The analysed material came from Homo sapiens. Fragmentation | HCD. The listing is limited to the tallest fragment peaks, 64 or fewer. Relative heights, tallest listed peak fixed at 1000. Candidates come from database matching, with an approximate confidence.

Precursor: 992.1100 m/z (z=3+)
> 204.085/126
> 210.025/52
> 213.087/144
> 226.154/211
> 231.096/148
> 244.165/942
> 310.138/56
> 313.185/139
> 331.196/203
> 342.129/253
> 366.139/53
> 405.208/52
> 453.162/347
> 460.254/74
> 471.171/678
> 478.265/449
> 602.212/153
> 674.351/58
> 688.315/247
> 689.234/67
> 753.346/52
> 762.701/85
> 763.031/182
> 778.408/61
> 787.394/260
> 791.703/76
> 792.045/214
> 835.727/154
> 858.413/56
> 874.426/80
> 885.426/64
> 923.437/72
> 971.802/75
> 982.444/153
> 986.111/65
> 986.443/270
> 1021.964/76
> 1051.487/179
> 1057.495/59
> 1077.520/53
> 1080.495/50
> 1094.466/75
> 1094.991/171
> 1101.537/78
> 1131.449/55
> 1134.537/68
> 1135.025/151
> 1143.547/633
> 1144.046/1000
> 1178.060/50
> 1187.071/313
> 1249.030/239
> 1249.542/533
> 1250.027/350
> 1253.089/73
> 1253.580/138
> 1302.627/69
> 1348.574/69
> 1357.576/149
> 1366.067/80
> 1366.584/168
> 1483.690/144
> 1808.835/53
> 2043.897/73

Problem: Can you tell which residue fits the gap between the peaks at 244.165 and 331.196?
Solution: Gap of 87.031 observed, consistent with residue mass 87.032 for serine (S).

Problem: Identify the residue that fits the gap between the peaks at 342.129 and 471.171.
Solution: The two peaks differ by 129.042; this matches glutamate (E), residue mass 129.043.

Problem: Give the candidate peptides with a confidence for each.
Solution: (-17.03)-QETEMSPSKEEC(+57.02)PRPMSISPPDFSPK - almost certain

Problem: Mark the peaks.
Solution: 1144.046 -> y20 2+ 13C, 244.165 -> y2, 471.171 -> b4, 1143.547 -> y20 2+, 1249.542 -> b22 2+ 13C, 478.265 -> y4, 453.162 -> b4-H2O, 1187.071 -> y21 2+, 986.443 -> precursor-NH3 3+, 787.394 -> y7, 342.129 -> b3, 1249.030 -> b22 2+, 226.154 -> y2-H2O, 331.196 -> y3, 602.212 -> b5, 1135.025 -> y20-NH3 2+, 1357.576 -> b24-NH3 2+, 231.096 -> internal ET, 213.087 -> a2, 313.185 -> y3-H2O, 1366.067 -> b24 2+, 874.426 -> y8, 1094.466 -> b19 2+, 460.254 -> y4-H2O, 1302.627 -> y12, 1134.537 -> y20-H2O 2+, 689.234 -> b6, 986.111 -> precursor-H2O 3+, 778.408 -> y14 2+, 310.138 -> internal PPD, 858.413 -> y15 2+, 1178.060 -> y21-H2O 2+

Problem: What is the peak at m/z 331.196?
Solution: What appears at m/z 331.196 is y3, namely the last 3 residues (SPK), charge 1+.

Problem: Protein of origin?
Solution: Microtubule-associated protein 1B (MAP1B, P46821), residues 1602 to 1627.

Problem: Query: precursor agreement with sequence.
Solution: Error in ppm: -3.8 (calculated m/z 992.1138).